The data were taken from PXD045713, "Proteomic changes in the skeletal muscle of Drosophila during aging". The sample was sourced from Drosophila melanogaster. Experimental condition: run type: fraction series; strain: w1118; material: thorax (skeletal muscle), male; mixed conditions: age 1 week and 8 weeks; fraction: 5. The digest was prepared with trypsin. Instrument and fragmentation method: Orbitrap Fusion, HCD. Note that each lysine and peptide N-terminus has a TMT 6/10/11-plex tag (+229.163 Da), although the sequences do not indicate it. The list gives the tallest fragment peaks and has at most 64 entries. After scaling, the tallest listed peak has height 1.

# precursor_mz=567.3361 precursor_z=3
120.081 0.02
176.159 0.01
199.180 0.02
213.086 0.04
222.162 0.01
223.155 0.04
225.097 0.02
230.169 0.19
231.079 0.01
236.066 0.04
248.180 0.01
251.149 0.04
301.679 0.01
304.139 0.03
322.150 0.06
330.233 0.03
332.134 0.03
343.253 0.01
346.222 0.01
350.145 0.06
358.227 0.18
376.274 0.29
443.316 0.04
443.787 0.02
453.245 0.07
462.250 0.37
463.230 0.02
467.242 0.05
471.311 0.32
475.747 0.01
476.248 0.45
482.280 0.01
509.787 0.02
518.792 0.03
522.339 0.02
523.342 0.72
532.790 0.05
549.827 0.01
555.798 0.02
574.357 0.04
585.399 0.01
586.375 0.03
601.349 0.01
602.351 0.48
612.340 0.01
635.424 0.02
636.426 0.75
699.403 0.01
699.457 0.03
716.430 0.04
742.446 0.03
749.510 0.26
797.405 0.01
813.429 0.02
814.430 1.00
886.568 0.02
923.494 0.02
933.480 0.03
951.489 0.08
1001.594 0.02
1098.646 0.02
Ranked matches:
1. QIMPDHLIFK [99%]
PTMs: only the fixed ones; Molecular formula: C74[13C]8H132N16[15N]2O18S; Mass error: -1.9 ppm; Source protein: LD47671p (Dmel\CG9536, Q9VMD2); Protein positions: 157-166; Taxon: Drosophila melanogaster; Precursor neutral mass: 1698.986 Da
Peak annotations: 814.43 is b5, 636.43 is y3, 523.34 is y2, 602.35 is b3, 476.25 is b6^2, 471.31 is b2, 376.27 is y1, 749.51 is y4, 230.17 is intact tag, 358.23 is b1, 951.49 is b6, 350.15 is int(PDH), 467.24 is b6-18^2, 532.79 is b7^2, 251.15 is int(HL), 223.16 is int(HL-28), 213.09 is int(PD), 443.32 is a2, 574.36 is a3, 330.23 is a1, 933.48 is b6-18, 1098.65 is y7, 923.49 is a6, 120.08 is immonium F, 886.57 is y5, 443.79 is y5^2, 1001.59 is y6, 463.23 is int(PDHL), 797.41 is b5-17, 699.40 is b4, 549.83 is y7^2